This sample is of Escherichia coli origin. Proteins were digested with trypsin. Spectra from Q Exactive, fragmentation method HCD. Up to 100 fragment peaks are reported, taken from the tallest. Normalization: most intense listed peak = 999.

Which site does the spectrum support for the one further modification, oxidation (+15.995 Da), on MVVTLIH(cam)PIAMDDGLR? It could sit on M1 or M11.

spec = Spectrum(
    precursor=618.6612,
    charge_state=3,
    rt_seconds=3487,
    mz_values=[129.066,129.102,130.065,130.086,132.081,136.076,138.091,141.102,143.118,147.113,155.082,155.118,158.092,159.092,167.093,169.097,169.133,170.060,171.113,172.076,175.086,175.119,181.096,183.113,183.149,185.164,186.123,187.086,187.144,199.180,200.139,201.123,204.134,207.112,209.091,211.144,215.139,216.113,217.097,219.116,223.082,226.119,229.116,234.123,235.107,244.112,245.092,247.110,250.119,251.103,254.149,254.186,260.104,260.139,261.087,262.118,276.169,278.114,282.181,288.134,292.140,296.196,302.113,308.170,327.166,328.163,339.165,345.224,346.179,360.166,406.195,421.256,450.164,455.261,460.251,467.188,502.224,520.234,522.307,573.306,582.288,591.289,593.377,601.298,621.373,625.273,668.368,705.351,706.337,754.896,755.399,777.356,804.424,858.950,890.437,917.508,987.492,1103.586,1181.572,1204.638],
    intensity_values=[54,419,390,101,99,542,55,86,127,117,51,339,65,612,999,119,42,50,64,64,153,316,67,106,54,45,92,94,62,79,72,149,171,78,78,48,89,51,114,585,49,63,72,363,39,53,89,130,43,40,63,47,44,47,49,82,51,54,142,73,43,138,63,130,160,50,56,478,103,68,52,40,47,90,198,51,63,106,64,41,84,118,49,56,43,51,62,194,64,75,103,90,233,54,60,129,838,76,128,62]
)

M(ox)VVTLIH(cam)PIAMDDGLR, with M1 as the site. Looking at b2 at 247.110, y14 2+ at 804.424 and y9 at 987.492, the match is with M1, not with M11.

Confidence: strong
Peak identities: 987.492 = y9 | 219.116 = a2 | 345.224 = y3 | 175.119 = y1 | 804.424 = y14 2+ | 460.251 = y4 | 282.181 = b3-CH4SO | 247.110 = b2 | 1181.572 = y10 | 591.289 = y10 2+ | 183.113 = b2-CH4SO | 755.399 = y13 2+ iso1 | 346.179 = b3 | 777.356 = y7 | 582.288 = y10-H2O 2+ | 754.896 = y13 2+ | 158.092 = y1-NH3 | 890.437 = y8 | 421.256 = internal LIH(cam)